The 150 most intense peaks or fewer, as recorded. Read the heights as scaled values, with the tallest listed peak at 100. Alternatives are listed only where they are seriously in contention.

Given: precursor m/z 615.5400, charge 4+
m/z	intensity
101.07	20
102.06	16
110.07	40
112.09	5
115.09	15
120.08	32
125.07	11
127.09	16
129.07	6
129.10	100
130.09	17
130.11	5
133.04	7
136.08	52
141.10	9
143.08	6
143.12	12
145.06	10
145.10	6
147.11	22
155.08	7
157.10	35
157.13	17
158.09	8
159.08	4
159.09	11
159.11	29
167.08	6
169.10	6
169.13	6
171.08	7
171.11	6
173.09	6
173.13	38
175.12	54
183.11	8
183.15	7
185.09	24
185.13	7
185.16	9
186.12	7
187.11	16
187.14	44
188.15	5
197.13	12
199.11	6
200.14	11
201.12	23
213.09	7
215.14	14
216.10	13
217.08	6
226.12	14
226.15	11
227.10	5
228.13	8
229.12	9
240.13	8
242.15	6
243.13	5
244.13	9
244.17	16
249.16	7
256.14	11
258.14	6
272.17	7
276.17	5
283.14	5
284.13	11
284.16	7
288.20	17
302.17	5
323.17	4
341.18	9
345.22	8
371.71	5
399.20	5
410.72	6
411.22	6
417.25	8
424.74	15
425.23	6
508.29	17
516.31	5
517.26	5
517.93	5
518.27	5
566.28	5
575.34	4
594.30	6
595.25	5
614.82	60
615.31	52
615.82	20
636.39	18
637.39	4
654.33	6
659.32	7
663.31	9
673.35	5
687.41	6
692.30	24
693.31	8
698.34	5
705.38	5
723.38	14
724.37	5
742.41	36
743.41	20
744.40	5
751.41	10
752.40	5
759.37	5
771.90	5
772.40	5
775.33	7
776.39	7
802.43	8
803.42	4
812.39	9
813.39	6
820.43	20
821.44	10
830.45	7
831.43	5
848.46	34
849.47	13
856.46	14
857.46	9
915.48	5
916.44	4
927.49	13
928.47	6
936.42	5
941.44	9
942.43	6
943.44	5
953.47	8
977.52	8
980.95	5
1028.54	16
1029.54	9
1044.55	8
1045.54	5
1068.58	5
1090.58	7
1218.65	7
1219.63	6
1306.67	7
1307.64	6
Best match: SPSGAVEEC[Carbamidomethyl]HVSELEPDKYAVR
Confidence: very likely
Molecular formula: C104H163N29O38S
Calculated monoisotopic mass: 2458.1435 Da
Bonds covered: 14 of 21
Source protein: Filamin-B (FLNB, O75369)
Organism: Homo sapiens
Neutral mass: 2458.131 Da
Stretches of unproven order: S1-P2, S3-V6, E8-C9, H10-V11, A20-V21
Ion assignments:
mz,ion
175.12,y1+
345.22,y3+
508.29,y4+
636.39,y5+
751.41,y6+
848.46,y7+
424.74,y7++
977.52,y8+
1090.58,y9+
1219.63,y10+
1306.67,y11+
771.90,y13++
916.44,y15++
980.95,y16++
185.09,b2+
158.09,y1-NH3+
830.45,y7-H2O+
831.43,y7-NH3+
167.08,b2-H2O+
157.10,a2+
244.13,a3+
216.10,internal SGA
228.13,internal GAV
341.18,internal PDK
102.06,Imm-E
110.07,Imm-H
112.09,Imm-R-NH3
133.04,Imm-C(cam)
136.08,Imm-Y
425.23,y7++ isotope
637.39,y5+ isotope
772.40,y13++ isotope
849.47,y7+ isotope

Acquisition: Material from Homo sapiens was analysed. Systematic proteome study of primary human endothelial cells and fibroblasts activated with interleukin 1-beta, fractionated into secreted, cytoplasmic and nuclear proteins to define cell type-specific inflammatory signatures. This dataset holds the nuclear protein fraction of stimulated endothelial cells (HUVEC). The spectra were recorded with HCD fragmentation.